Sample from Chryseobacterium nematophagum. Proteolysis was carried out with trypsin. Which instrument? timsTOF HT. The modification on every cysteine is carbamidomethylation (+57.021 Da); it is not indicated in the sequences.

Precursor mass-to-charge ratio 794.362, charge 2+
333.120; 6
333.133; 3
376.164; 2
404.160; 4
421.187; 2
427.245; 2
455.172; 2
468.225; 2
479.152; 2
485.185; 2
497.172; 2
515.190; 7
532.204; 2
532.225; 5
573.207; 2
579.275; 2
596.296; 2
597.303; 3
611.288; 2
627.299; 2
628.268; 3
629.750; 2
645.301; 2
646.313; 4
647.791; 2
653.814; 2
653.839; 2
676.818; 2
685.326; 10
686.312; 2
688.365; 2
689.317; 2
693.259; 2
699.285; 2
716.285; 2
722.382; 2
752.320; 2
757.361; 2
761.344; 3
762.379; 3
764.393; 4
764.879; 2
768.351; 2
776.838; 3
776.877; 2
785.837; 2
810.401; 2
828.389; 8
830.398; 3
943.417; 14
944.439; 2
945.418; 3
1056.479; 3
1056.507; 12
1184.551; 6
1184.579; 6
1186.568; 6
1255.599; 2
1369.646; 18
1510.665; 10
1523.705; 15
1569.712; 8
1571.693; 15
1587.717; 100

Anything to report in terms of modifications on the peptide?
Yes, report oxidation on M10.

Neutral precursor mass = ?
With 1.00728 as the proton mass, (m/z − 1.00728) × 2 = 1586.709 Da.

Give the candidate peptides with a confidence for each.
SMNAQIDAYM[+15.9949]KDGK, probability 99%

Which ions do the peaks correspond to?
b3 = 333.12 | a4 = 376.16 | b4 = 404.16 | internal DAYM[+15.9949] = 497.17 | b5-NH3 = 515.19 | b5 = 532.23 | b6-H2O = 627.30 | b6-NH3 = 628.27 | b6 = 645.30 | y12-NH3 2+ = 676.82 | y12 2+ = 685.33 | y6 = 757.36 | y7-CH4SO = 764.39 | p-NH3 2+ = 785.84 | y7 = 828.39 | y8 = 943.42 | y9 = 1056.51 | y10 = 1184.55 | y11 = 1255.60 | y12 = 1369.65 | p = 1587.72

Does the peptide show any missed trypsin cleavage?
Missed sites: 1, after K11.